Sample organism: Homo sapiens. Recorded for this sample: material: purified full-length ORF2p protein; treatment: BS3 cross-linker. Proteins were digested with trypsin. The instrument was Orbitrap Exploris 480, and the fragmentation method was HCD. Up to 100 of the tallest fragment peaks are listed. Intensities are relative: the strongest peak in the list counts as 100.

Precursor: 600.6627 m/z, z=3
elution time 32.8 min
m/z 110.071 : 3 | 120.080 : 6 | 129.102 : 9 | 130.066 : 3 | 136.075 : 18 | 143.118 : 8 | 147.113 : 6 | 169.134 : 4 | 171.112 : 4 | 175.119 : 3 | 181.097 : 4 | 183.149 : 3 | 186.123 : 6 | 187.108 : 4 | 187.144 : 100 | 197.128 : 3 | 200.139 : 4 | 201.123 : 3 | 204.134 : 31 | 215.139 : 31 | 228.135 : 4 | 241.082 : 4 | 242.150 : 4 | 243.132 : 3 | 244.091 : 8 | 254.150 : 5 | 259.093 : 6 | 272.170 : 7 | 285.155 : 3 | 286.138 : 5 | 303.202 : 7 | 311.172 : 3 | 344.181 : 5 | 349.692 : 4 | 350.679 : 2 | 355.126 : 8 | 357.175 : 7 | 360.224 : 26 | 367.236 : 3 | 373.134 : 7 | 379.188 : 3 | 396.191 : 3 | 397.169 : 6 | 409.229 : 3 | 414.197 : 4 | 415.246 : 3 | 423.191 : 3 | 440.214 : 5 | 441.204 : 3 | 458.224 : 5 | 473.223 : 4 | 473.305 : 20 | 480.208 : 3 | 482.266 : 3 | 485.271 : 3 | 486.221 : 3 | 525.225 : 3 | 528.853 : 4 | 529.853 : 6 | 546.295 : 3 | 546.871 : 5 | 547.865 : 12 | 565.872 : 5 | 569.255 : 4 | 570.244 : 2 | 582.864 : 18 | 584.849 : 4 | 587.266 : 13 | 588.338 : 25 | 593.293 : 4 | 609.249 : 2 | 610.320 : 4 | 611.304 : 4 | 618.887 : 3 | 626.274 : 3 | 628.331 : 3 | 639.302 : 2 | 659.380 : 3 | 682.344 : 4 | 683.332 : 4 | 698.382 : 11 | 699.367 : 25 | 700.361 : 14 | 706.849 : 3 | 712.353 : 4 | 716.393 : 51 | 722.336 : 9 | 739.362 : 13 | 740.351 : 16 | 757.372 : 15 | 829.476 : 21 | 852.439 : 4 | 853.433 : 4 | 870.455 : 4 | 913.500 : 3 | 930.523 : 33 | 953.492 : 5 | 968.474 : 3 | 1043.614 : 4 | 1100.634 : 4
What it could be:
1. TLEENLGITIQDIGVGK, 99%
Intensity explained: 73%
Protein: LINE-1 retrotransposable element ORF2 protein (O00370)
Location: 976-992
Observed mass: 1798.966 Da
Order not shown by the fragments: T1-L2
Identified fragments:
m/z 147.113: y1 +K
m/z 204.134: y2 +G
m/z 303.202: y3 +V
m/z 360.224: y4 +G
m/z 473.305: y5 +I
m/z 588.338: y6 +D
m/z 716.393: y7 +Q
m/z 829.476: y8 +I
m/z 415.246: y8 2+
m/z 930.523: y9 +T
m/z 1043.614: y10 +I
m/z 1100.634: y11 +G
m/z 215.139: b2 +TL
m/z 344.181: b3 +E
m/z 473.223: b4 +E
m/z 587.266: b5 +N
m/z 757.372: b7 +LG
m/z 870.455: b8 +I
m/z 129.102: y1-H2O
m/z 186.123: y2-H2O
m/z 187.108: y2-NH3
m/z 698.382: y7-H2O
m/z 699.367: y7-NH3
m/z 349.692: y7-H2O 2+
m/z 913.500: y9-NH3
m/z 197.128: b2-H2O
m/z 569.255: b5-H2O
m/z 570.244: b5-NH3
m/z 682.344: b6-H2O
m/z 739.362: b7-H2O
m/z 740.351: b7-NH3
m/z 852.439: b8-H2O
m/z 853.433: b8-NH3
m/z 953.492: b9-H2O
m/z 187.144: a2
m/z 143.118: internal LG-CO
m/z 171.112: internal LG
m/z 200.139: internal NL-CO
m/z 228.135: internal NL
m/z 241.082: internal EE-H2O
m/z 242.150: internal IQ
m/z 243.132: internal LE
m/z 244.091: internal EN
m/z 259.093: internal EE
m/z 285.155: internal NLG
m/z 286.138: internal DIG
m/z 355.126: internal EEN-H2O
m/z 357.175: internal ENL
m/z 373.134: internal EEN
m/z 414.197: internal ENLG
m/z 458.224: internal TIQD
m/z 486.221: internal LEEN